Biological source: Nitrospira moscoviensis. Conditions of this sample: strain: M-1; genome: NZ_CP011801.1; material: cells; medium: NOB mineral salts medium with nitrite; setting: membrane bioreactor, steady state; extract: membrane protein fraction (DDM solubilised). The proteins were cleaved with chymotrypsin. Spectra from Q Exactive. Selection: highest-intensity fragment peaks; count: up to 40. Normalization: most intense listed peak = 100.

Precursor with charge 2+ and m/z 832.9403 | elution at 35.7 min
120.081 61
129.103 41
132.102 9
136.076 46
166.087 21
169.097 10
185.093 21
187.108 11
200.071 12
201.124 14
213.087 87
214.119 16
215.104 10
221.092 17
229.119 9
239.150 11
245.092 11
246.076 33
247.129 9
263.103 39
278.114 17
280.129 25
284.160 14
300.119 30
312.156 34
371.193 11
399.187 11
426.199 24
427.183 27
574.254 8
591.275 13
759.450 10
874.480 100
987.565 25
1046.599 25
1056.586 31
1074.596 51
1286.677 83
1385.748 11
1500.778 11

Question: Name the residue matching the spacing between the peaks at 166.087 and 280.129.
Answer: Here the gap is 114.042, a match for asparagine (N) with its residue mass of 114.043.

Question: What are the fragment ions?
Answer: y1 at 166.087 | y2 at 280.129 | y5 at 591.275 | b7 at 759.450 | b8 at 874.480 | b9 at 987.565 | b10 at 1074.596 | b12 at 1286.677 | b13 at 1385.748 | y2-17 at 263.103 | y5-17 at 574.254 | b2-17 at 239.150 | b10-18 at 1056.586 | a10 at 1046.599 | SP internal at 185.093 | DV-28 internal at 187.108 | IS internal at 201.124 | PD internal at 213.087 | VN internal at 214.119 | DV internal at 215.104 | GY internal at 221.092 | DI internal at 229.119 | SPD internal at 300.119 | PDV internal at 312.156 | SPDV internal at 399.187 | PDVN internal at 426.199 | F immonium at 120.081 | Y immonium at 136.076

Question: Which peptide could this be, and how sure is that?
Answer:
1. VRLGLGYDISPDVNF (99%)